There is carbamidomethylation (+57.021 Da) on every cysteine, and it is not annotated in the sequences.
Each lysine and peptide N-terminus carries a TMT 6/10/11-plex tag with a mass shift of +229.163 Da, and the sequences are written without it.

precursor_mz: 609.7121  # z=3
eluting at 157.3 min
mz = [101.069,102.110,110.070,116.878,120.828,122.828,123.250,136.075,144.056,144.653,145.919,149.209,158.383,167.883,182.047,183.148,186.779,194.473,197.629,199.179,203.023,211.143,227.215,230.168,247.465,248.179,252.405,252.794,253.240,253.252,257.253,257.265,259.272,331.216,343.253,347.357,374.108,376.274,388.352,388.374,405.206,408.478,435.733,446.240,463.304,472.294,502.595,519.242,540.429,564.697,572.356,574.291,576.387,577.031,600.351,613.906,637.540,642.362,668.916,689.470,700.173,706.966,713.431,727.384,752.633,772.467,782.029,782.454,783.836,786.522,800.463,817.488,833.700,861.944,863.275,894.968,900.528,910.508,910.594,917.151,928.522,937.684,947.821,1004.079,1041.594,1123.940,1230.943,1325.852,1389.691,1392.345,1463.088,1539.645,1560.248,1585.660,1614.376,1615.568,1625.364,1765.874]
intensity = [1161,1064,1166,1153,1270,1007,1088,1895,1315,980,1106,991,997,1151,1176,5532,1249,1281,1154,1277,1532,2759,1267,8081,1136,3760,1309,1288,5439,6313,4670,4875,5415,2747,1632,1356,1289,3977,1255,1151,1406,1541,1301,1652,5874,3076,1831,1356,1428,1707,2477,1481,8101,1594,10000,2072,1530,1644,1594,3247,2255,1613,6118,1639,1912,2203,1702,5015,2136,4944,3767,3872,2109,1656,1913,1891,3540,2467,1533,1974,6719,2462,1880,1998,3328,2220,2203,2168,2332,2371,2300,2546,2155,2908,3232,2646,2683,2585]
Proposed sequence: LEQLSQIPIISK
Chance of being right: 99%
Alternative assignments: -
Calculated monoisotopic mass: 1826.1283 Da | Explained intensity: 33% | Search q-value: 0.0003 | Taxon: Mytilus galloprovincialis | Residues the ladder does not order: none
Fragment annotation: y1 376.274; y2 463.304; y3 576.387; y4 689.470; y5 786.522; b1 343.253; b2 472.294; b3 600.351; b4 713.431; b5 800.463; b6 928.522; b5-H2O 782.454; b6-H2O 910.508; a3 572.356; a5 772.467; a6 900.528; immonium Q 101.069; tag ion 230.168

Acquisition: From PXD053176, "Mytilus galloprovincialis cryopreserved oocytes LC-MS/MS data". Derived from Mytilus galloprovincialis. Recorded for this sample: material: oocytes; multiplexed conditions: seawater control, DMSO 1.5 M, ethylene glycol 1.5 M, each cryoprotectant with flash freezing or monitored slow freezing; fraction: 7. The digesting enzyme was trypsin. Mass spectrometer: LTQ Orbitrap Elite.